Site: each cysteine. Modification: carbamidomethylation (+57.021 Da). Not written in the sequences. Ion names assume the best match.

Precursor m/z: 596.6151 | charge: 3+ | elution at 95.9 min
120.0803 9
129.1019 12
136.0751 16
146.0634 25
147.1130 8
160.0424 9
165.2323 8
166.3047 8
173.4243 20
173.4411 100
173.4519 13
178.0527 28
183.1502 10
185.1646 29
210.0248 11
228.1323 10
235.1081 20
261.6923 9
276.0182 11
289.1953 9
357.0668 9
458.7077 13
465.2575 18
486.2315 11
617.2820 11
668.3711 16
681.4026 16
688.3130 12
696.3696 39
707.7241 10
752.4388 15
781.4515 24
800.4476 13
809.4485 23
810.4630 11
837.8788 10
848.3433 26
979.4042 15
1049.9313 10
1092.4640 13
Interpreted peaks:
- y1, 147.11
- y4, 617.28
- y5, 688.31
- y6, 848.34
- y8, 1092.46
- b4, 486.23
- b6, 696.37
- b7, 809.45
- y1-H2O, 129.10
- b4-NH3²⁺, 235.11
- a6, 668.37
- immonium F, 120.08
- immonium Y, 136.08
ID: AEREPLLMCACYFK
Probability correct: 0.99
Alternative assignments: none found
PTMs: only the fixed ones; Calculated monoisotopic mass: 1786.8205 Da; Precursor error: +1.7 ppm; Bonds covered: 7 of 13; Order not fixed by the main ion series: A1-E4, P5-L6, C11-F13

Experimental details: The sample was obtained from Mus musculus. Conditions of this sample: material: testis lysate; treatment: SLX/SLXL1 antibody immunoprecipitation. The sample was digested using trypsin. Dissociation method: HCD.